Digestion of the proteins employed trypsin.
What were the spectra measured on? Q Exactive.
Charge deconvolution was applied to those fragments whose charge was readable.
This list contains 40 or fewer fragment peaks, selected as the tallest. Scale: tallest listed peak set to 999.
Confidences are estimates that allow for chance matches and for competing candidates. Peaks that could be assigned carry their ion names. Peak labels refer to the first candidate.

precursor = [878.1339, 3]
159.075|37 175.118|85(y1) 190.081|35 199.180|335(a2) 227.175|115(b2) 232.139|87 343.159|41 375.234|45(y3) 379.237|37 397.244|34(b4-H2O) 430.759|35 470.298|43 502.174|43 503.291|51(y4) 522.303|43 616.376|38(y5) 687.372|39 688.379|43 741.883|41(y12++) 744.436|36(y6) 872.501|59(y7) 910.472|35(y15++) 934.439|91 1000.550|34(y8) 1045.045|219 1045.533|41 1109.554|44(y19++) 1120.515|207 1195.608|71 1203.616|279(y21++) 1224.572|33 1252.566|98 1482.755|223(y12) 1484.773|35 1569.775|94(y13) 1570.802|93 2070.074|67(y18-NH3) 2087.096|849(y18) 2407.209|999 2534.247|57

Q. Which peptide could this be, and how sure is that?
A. LISTMPGIHLSPEQQQQQLQSLR
Est. probability: 0.99

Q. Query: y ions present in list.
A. y1, y3, y4, y5, y6, y7, y8, y12, y13, y15, y18, y19 and y21.

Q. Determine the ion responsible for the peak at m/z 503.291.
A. mz=503.291; ion=y4; description=the last 4 residues (QSLR), charge 1+